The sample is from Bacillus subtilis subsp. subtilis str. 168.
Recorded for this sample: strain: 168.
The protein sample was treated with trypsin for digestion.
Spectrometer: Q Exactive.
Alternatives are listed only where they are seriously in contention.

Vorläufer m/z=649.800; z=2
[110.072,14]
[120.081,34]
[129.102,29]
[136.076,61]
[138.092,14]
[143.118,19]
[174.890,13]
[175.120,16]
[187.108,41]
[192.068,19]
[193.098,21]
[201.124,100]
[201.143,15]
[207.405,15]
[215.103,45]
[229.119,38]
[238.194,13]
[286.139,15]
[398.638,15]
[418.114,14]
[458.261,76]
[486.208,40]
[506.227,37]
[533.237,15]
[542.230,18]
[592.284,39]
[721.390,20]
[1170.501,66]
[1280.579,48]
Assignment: KEGM[Oxidation]YVDSPEK (weak, 60%)
Assigned peaks: y1-H2O at 129.102 | Imm-Y at 136.076 | y10 at 1170.501